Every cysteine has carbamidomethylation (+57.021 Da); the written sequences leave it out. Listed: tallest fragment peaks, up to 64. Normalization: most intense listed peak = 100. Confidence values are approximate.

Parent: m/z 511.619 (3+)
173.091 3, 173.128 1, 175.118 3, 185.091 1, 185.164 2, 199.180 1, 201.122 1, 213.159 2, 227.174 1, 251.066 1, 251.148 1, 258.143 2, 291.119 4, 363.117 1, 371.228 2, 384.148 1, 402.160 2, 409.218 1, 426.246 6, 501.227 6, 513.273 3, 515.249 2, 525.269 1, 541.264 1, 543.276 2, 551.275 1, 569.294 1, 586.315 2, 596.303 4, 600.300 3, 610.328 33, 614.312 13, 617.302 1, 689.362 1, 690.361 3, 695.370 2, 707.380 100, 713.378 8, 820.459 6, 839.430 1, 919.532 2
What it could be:
#1 AGDSAVLVLPPSPGPR, probability 99%
Matched intensity: 86% | Bonds covered: 9 of 15 | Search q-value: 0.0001 | Protein match: PDZ and LIM domain protein 2 (PDLIM2, Q96JY6) | Location: 186-201 | Protein's organism: Homo sapiens | Observed mass: 1531.835 Da | Residues the ladder does not order: A1-A5, P13-P15
What each peak is: y1 (175.12), internal-PS (185.09), internal-VL-CO (185.16), internal-VL (213.16), internal-SAV (258.14), internal-SAVL (371.23), b5-H2O (384.15), b5 (402.16), y4-NH3 (409.22), y4 (426.25), b6 (501.23), y5 (513.27), a7 (586.32), b7-H2O (596.30), y6 (610.33), b7 (614.31), b8-H2O (695.37), y7 (707.38), b8 (713.38), y8 (820.46), y9 (919.53)

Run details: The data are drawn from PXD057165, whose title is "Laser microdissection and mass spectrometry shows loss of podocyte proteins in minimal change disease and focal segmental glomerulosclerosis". Material from Homo sapiens was analysed. Recorded for this sample: material: kidney glomeruli (laser-microdissected, FFPE biopsy); clinical group: membranous nephropathy. The proteins were cleaved with trypsin. Source instrument: Q Exactive.